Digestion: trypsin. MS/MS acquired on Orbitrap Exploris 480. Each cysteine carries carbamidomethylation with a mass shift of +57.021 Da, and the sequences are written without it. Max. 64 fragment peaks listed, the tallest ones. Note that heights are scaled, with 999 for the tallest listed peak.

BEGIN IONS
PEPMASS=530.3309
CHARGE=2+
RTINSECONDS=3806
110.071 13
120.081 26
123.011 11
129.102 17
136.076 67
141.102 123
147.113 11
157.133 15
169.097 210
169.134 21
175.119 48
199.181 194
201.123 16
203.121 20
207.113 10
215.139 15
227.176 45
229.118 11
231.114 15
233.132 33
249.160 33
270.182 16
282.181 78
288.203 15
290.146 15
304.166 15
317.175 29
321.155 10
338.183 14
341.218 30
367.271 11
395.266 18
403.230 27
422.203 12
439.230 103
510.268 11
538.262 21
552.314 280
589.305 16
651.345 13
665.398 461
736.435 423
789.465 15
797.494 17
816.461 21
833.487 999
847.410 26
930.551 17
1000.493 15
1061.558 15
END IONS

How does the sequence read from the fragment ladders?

Precursor at m/z 530.3309 and 2+, hence neutral mass 1058.647 Da.

y ladder, read from the C-terminal end, beginning with water plus a proton (19.018):
y1 175.119: +156.101 = R
y2 338.183: +163.064 = Y
y3 439.230: +101.047 = T
y4 552.314: +113.084 = L/I
y5 665.398: +113.084 = L/I
y6 736.435: +71.037 = A
y7 833.487: +97.052 = P
MH+ minus the last y ion: 226.17 = a gap consistent with L/I + L/I

Here is the b series, read from the N-terminus and starting from a proton (1.007):
b2 227.176: +226.169 = a gap consistent with L/I + L/I
b4 395.266: +168.090 = maybe A + P; order not shown

Sequence with mass gaps: [gap 226.169]PALLTYR. Read L as L or I.

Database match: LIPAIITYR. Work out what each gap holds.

Gap 226.169 -> LI (226.168)
Calculated mass 1058.649 Da; observed 1058.647 Da.

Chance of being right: 99%
Identified fragments:
* 136.076 = imm(Y)
* 141.102 = int. PA-CO
* 169.097 = int. PA
* 175.119 = y(1)
* 199.181 = a(2)
* 215.139 = int. IT
* 227.176 = b(2)
* 282.181 = int. IPA
* 321.155 = y(2)-NH3
* 338.183 = y(2)
* 367.271 = a(4)
* 395.266 = b(4)
* 422.203 = y(3)-NH3
* 439.230 = y(3)
* 552.314 = y(4)
* 665.398 = y(5)
* 736.435 = y(6)
* 816.461 = y(7)-NH3
* 833.487 = y(7)